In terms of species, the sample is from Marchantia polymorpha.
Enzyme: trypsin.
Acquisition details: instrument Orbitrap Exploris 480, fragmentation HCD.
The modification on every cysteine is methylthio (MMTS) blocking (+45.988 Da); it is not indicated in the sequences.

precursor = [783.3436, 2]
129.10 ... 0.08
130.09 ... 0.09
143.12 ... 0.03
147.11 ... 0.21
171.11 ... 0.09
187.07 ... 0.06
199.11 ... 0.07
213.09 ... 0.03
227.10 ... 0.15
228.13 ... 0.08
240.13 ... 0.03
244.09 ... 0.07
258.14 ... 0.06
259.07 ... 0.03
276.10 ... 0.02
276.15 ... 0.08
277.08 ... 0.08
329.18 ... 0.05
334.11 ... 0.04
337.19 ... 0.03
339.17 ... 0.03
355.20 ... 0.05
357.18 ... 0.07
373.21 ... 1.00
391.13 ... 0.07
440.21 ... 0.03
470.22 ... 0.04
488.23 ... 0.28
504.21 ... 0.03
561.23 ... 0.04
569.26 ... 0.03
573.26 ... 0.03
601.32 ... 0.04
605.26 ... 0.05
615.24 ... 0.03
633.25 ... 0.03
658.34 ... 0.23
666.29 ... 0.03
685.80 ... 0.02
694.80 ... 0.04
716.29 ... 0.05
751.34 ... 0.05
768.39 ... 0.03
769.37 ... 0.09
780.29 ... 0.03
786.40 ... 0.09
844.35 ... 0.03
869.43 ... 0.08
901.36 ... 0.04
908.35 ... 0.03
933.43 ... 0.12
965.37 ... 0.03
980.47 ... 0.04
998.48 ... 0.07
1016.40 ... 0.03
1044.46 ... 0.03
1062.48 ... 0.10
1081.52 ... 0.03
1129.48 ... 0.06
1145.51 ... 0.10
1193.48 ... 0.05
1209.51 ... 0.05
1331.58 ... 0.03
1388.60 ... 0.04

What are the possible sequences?
LGGEM(ox)EM(ox)QGIDPEK - 99%

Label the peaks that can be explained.
147.11 is y1 | 276.15 is y2 | 373.21 is y3 | 488.23 is y4 | 601.32 is y5 | 658.34 is y6 | 786.40 is y7 | 933.43 is y8 | 1062.48 is y9 | 1209.51 is y10 | 605.26 is y10(2+) | 171.11 is b2 | 228.13 is b3 | 357.18 is b4 | 504.21 is b5 | 633.25 is b6 | 780.29 is b7 | 908.35 is b8 | 965.37 is b9 | 1193.48 is b11 | 129.10 is y1-18 | 130.09 is y1-17 | 258.14 is y2-18 | 355.20 is y3-18 | 470.22 is y4-18 | 768.39 is y7-18 | 769.37 is y7-17 | 869.43 is y8-64 | 998.48 is y9-64 | 1044.46 is y9-18 | 1145.51 is y10-64 | 573.26 is y10-64(2+) | 1331.58 is y12-64 | 1388.60 is y13-64 | 339.17 is b4-18 | 440.21 is b5-64 | 569.26 is b6-64 | 615.24 is b6-18 | 716.29 is b7-64 | 844.35 is b8-64 | 901.36 is b9-64 | 1129.48 is b11-64 | 143.12 is a2 | 329.18 is a4 | 751.34 is p-64(2+) | 187.07 is internal GE | 199.11 is internal PE-28 | 213.09 is internal DP | 227.10 is internal PE | 244.09 is internal GGE | 259.07 is internal EM(ox)-18 | 276.10 is internal M(ox)Q | 277.08 is internal EM(ox) | 334.11 is internal GEM(ox) | 391.13 is internal GGEM(ox)

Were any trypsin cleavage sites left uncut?
No, none.

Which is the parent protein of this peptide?
t-SNARE coiled-coil homology domain-containing protein (Mp_6g00050, A0AAF6BLX3), residues 24 to 37 (not unique: other genes encoding it, 1).